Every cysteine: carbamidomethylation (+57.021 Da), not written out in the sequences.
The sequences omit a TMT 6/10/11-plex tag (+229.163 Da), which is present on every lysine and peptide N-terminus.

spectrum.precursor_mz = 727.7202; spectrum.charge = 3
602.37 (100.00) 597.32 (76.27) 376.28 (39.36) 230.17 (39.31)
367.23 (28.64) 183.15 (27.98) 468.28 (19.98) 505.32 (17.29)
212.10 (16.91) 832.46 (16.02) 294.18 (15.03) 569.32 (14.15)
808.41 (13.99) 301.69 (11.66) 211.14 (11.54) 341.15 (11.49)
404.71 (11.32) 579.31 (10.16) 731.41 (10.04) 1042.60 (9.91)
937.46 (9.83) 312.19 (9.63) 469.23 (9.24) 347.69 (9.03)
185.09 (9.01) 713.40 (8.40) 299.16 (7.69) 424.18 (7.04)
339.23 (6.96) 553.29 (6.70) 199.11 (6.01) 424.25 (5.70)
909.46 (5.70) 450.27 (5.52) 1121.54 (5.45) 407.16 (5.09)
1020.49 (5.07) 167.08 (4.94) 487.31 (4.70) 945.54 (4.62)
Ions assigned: 183.15 internal PL-CO, 199.11 internal TP, 211.14 internal PL, 212.10 internal PN, 230.17 intact tag, 294.18 internal TPL-H2O, 299.16 b3++, 301.69 y3++, 312.19 internal TPL, 339.23 a1, 341.15 internal EPN, 347.69 b4++, 367.23 b1, 376.28 y1, 404.71 b5++, 450.27 b2-H2O, 468.28 b2, 469.23 b6++, 487.31 y2-H2O, 505.32 y2, 569.32 a3, 579.31 b3-H2O, 597.32 b3, 602.37 y3, 713.40 y4-H2O, 731.41 y4, 808.41 b5, 832.46 y5, 909.46 a6, 937.46 b6, 945.54 y6, 1020.49 b7-H2O, 1042.60 y7, 1121.54 b8-H2O
Suggested sequence: HTEPNETTPLTEPEK [firm, 99%]
Modifications: only the fixed ones; Mass error: +1.0 ppm; Cleavages seen: 13 of 14; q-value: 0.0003; From protein: Neural cell adhesion molecule 1 (Ncam1, P13596); Position in protein: 806-820; Organism: Rattus norvegicus; Precursor neutral mass: 2180.139 Da; Stretches of unproven order: none

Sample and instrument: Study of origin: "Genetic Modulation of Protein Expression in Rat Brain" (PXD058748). The origin of the sample is Rattus norvegicus. Experimental condition: material: whole brain. Cleavage enzyme: trypsin. Instrument = Orbitrap Fusion; fragmentation = HCD.